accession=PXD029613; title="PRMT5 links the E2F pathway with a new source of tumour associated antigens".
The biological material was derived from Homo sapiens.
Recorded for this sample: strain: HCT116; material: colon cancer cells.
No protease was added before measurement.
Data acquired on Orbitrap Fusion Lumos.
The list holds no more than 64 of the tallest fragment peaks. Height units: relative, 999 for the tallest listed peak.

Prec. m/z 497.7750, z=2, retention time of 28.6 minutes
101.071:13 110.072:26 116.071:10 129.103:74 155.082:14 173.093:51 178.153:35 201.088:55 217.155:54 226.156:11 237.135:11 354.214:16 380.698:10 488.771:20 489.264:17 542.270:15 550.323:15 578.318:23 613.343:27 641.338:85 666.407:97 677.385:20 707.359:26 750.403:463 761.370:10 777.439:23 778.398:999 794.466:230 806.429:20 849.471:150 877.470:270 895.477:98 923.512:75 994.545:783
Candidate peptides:
* AEQGRVHVV, very high, 99%
Mods: none | Error: -0.1 ppm | Intensity explained: 91% | Backbone bonds with an ion: 7 of 8 | Neutral mass: 993.535 Da | Order not fixed by the main ion series: G4-R5
Marked peaks: immonium Q 101.071; immonium H 110.072; a_2 173.093; b_2 201.088; y_2 217.155; internal-VH 237.135; y_3 354.214; b_7-H2O 2+ 380.698; precursor-H2O 2+ 488.771; precursor-NH3 2+ 489.264; b_5 542.270; a_6 613.343; b_6 641.338; y_6 666.407; a_7 750.403; b_7-NH3 761.370; y_7-NH3 777.439; b_7 778.398; y_7 794.466; a_8 849.471; b_8 877.470; y_8 923.512; precursor 994.545